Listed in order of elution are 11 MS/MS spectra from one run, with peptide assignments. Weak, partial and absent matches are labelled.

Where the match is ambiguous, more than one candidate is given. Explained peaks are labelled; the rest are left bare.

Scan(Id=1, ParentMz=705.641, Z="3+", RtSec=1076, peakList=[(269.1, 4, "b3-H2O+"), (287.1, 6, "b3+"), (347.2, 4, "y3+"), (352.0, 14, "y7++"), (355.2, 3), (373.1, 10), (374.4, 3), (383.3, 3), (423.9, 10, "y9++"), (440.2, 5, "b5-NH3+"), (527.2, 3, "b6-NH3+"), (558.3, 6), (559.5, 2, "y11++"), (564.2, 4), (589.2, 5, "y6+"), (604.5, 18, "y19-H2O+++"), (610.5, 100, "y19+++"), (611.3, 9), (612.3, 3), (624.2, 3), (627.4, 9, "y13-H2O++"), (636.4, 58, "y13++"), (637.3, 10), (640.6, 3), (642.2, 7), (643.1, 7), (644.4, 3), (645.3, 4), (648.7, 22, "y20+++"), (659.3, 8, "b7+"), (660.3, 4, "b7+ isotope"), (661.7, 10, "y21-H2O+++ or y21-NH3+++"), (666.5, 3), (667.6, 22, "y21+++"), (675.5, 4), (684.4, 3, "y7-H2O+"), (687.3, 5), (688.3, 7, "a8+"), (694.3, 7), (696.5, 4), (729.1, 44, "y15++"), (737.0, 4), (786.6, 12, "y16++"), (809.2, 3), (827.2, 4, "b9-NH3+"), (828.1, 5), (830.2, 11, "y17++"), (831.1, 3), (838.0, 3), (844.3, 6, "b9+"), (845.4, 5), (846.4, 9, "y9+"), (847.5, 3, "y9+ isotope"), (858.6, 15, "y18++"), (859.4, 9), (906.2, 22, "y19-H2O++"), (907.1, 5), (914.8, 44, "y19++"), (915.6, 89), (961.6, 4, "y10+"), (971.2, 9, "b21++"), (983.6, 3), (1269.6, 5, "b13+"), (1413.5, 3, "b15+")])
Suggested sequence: DGNP[+15.9949]GSDGQPGRDGSP[+15.9949]GGKGDR
Assignment confidence: 0.75

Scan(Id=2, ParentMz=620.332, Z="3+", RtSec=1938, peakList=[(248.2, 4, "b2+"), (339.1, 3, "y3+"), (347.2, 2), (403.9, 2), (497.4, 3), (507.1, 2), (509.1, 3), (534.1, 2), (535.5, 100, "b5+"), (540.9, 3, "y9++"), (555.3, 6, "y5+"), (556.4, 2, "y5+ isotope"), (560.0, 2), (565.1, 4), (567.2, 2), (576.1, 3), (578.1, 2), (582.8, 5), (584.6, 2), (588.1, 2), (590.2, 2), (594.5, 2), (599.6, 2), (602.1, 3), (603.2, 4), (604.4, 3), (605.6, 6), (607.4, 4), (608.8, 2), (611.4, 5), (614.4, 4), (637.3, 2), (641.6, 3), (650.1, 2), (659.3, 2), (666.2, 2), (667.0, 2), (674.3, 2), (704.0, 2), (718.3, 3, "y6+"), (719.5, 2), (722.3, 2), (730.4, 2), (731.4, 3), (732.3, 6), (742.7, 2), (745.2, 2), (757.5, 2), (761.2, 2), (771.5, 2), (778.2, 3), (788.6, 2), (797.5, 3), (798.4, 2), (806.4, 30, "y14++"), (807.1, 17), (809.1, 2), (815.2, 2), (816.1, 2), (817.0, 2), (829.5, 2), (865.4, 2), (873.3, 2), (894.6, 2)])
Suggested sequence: LK[+6.0201]GTEDEVEK[+6.0201]YSESVK[+6.0201]
Assignment confidence: 0.99
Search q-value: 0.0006 | Taxon: Mus musculus

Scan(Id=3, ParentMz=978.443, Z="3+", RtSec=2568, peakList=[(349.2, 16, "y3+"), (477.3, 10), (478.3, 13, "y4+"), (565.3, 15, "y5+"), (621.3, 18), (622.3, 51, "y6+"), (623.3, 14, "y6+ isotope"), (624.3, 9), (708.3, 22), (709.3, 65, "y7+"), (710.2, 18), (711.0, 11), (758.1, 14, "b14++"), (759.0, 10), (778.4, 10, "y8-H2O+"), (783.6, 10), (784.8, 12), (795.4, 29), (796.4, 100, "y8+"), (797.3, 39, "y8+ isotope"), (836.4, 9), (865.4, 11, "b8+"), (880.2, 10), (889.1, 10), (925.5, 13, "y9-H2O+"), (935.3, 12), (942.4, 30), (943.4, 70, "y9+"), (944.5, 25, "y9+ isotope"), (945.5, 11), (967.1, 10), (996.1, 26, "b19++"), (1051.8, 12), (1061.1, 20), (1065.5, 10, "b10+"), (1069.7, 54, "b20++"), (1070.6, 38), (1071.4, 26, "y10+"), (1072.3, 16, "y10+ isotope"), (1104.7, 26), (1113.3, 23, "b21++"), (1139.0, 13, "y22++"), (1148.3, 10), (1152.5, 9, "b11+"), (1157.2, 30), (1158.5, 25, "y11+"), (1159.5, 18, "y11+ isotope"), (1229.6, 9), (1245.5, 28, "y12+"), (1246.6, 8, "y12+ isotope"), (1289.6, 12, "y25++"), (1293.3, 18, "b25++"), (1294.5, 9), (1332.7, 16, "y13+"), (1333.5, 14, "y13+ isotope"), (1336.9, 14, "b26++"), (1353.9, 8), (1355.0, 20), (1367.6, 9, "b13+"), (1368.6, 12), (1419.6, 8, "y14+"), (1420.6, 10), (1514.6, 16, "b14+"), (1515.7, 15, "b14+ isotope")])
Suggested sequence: LLEGEDAHLSSSQFSSSSQFSSGSQ[+0.9840]SSR
Assignment confidence: 0.90
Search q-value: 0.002 | Taxon: Mus musculus

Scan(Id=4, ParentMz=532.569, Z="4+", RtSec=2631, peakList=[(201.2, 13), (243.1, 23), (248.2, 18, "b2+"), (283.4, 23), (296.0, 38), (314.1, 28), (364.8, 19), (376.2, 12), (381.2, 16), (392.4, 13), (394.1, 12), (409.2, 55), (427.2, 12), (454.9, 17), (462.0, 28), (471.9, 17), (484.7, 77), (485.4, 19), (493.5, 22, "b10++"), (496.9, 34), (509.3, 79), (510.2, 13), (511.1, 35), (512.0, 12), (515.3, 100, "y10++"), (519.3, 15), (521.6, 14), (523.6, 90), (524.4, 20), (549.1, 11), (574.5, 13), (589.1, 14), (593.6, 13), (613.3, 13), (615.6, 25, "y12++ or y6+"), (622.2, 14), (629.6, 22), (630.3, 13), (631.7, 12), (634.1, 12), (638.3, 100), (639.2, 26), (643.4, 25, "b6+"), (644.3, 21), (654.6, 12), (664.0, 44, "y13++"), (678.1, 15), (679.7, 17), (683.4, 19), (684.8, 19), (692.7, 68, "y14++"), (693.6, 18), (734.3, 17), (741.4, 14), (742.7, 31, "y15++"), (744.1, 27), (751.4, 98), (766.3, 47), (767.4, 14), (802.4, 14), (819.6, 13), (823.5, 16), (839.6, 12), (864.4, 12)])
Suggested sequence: LK[+6.0201]GPQITGPSLEGDLGLK[+6.0201]GTK[+6.0201]
Assignment confidence: 0.75

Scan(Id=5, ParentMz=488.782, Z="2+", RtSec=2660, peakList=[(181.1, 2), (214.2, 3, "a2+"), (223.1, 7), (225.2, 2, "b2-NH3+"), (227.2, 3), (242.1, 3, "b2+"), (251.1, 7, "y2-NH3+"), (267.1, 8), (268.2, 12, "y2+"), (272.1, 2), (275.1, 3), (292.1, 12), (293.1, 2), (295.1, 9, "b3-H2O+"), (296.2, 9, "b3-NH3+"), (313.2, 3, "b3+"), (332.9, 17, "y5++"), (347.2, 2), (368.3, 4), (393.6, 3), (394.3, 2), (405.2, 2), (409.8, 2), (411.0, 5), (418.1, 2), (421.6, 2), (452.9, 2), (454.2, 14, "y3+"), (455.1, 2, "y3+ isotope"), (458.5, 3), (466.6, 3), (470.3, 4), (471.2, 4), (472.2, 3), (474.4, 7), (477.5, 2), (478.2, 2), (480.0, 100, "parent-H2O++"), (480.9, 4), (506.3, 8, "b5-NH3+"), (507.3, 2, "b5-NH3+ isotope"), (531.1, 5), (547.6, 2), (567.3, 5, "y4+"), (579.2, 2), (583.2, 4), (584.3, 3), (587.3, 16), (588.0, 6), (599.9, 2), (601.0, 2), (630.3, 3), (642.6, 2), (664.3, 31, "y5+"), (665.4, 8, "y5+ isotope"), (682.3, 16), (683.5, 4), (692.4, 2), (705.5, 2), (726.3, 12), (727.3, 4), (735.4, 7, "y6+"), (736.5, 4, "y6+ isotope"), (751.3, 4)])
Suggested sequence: QLAPIWDK[+6.0201]
Assignment confidence: 0.99
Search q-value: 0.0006 | Taxon: Mus musculus

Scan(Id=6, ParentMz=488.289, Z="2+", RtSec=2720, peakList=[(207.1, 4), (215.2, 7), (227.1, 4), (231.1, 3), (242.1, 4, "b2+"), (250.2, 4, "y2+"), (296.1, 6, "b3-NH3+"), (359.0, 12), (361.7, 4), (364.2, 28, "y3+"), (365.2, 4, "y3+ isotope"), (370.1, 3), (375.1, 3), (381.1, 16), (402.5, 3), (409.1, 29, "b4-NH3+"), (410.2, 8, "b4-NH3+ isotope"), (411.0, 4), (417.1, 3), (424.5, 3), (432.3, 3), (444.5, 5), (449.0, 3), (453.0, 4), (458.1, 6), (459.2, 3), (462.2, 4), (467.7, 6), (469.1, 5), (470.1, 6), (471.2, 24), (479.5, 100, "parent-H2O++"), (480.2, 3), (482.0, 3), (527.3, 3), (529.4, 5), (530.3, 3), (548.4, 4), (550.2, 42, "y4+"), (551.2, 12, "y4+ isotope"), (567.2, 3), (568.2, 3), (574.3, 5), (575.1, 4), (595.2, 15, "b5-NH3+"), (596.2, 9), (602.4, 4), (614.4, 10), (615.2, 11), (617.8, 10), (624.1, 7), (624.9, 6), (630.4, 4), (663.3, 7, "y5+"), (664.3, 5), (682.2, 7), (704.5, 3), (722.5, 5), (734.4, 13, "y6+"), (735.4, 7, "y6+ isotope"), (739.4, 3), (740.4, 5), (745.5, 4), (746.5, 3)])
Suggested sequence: QLALWNPK[+6.0201]
Assignment confidence: 0.99
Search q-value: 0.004 | Taxon: Mus musculus

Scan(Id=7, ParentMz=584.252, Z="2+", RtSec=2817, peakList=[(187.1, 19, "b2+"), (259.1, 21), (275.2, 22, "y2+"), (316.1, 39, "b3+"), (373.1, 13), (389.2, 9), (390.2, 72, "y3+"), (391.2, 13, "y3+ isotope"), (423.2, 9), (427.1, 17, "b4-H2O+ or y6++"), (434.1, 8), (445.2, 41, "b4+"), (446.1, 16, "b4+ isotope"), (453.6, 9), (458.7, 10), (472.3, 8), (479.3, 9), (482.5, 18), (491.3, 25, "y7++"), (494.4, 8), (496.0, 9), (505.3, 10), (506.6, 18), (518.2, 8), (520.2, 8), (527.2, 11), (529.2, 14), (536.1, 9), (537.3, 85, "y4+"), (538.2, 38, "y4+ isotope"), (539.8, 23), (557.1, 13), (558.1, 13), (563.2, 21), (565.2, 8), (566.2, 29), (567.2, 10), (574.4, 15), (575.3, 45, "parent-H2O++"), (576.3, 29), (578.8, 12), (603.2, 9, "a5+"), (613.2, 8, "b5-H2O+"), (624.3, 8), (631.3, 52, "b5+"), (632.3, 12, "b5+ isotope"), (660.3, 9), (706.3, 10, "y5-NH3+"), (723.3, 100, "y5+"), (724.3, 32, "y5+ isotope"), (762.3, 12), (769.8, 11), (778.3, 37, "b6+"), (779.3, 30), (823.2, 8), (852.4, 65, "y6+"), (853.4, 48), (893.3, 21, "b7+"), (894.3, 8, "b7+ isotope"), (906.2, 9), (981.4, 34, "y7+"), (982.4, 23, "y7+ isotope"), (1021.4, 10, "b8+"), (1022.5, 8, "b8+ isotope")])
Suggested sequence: DAEEWFN[+0.9840]QK
Assignment confidence: 0.80
Close rivals: DAEEWFNQ[+0.9840]K (prob. 0.10)
Same sequence; the site is what is uncertain.
Taxon: Mus musculus

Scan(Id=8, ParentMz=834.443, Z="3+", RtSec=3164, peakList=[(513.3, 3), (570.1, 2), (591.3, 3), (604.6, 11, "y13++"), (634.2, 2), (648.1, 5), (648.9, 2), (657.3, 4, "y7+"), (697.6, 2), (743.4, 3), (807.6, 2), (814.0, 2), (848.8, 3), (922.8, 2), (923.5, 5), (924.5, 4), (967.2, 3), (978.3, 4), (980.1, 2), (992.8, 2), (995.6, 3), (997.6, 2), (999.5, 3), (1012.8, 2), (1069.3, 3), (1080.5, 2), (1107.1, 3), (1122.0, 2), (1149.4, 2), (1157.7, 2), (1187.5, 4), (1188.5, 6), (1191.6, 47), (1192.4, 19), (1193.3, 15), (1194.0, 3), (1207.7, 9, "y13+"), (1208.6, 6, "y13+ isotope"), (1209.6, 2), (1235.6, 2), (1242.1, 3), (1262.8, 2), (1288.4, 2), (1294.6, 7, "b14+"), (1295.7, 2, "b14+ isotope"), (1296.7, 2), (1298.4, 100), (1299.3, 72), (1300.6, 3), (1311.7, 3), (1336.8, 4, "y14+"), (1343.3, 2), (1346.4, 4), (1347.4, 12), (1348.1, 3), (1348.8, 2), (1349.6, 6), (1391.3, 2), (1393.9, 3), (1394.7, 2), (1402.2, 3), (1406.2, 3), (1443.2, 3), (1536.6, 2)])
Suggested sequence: GERGLP[+15.9949]GIAGALGEP[+15.9949]GPLGISGPP[+15.9949]GAR
Assignment confidence: 0.35

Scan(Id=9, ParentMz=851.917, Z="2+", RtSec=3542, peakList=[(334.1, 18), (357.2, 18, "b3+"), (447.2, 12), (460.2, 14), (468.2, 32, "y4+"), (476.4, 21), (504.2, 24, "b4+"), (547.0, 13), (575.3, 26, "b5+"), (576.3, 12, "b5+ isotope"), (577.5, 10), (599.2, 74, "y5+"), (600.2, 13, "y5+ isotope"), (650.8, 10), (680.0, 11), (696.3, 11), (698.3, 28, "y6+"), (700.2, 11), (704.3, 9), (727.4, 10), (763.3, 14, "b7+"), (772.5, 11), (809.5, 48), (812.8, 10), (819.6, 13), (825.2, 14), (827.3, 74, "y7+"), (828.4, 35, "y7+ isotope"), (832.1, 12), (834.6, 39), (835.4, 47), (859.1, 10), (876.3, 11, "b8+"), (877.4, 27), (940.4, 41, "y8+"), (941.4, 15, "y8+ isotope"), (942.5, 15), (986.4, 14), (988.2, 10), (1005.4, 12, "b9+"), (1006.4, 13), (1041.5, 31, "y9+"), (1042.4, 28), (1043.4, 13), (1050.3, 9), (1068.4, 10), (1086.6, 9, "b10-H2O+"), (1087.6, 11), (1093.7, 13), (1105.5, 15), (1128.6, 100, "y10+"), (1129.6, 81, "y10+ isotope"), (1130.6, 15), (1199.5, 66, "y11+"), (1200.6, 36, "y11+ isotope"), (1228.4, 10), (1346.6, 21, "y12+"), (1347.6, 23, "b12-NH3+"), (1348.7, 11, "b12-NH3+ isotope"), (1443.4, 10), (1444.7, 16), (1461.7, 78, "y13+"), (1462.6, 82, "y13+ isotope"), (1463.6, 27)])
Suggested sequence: LQDFASTIEVMEEGK[+6.0201]
Assignment confidence: 0.99
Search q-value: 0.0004 | Taxon: Mus musculus

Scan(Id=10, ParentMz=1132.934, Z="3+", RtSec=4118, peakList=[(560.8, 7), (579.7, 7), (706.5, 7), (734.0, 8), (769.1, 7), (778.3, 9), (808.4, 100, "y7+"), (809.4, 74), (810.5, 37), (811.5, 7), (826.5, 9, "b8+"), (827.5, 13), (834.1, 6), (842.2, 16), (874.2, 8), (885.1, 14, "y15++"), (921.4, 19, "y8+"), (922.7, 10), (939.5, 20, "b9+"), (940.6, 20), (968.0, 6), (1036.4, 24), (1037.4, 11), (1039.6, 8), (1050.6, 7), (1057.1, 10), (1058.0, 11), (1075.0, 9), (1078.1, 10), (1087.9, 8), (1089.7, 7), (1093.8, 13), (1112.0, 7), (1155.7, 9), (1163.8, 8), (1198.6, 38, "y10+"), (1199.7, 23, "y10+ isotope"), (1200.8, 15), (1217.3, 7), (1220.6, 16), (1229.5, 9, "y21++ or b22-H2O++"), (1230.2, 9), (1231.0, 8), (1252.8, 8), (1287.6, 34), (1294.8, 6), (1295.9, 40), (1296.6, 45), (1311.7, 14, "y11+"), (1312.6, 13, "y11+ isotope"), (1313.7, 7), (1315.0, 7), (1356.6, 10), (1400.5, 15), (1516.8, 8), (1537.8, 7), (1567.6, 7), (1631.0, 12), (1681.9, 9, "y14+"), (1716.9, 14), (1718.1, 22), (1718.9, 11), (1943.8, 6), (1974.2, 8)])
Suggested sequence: AVDQSVLLLK[+6.0201]PESELSPSWIYNLPGMQQNK[+6.0201]
Assignment confidence: 0.90
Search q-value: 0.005 | Taxon: Mus musculus

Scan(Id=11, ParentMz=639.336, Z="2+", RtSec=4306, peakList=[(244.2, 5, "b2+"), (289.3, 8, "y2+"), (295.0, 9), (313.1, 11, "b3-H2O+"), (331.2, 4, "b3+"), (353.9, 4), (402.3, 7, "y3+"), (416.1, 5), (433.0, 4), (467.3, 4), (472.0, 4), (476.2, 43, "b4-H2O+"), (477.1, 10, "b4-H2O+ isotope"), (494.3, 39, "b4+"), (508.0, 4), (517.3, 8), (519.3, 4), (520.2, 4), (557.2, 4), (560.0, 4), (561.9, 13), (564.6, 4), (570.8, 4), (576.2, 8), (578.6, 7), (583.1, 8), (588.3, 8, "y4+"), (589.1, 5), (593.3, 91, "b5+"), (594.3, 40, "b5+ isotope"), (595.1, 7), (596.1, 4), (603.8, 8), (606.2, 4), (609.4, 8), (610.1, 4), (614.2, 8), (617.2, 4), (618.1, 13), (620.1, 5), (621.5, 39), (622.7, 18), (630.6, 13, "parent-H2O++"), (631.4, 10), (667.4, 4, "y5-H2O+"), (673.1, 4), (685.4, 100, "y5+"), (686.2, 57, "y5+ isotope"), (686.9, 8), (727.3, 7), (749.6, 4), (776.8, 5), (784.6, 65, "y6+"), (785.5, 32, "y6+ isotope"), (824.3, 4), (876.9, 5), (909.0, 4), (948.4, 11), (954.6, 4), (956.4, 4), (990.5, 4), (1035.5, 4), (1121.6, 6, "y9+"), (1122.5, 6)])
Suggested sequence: [+43.0058]-ISSYVPWINR
Assignment confidence: 0.90
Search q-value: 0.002 | Taxon: Mus musculus

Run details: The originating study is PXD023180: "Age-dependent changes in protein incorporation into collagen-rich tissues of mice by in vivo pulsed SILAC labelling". The sample was taken from Mus musculus. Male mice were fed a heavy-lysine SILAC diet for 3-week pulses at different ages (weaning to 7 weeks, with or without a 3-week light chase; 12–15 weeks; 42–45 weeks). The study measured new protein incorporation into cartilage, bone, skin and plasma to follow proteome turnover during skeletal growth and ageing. Bone/cartilage: DTT/IAA, 4 M GuHCl, trypsin; plasma and cryomilled skin: urea/SDS extraction, methanol/chloroform precipitation, trypsin; C18 SPE. Nano-LC (50 cm EASY-Spray, 60 min gradient) on Orbitrap Fusion Lumos or Q Exactive HF. Proteolysis was carried out with trypsin. Peptide fragmentation: CID. Fragment masses are of low resolution, good to about 0.5 m/z.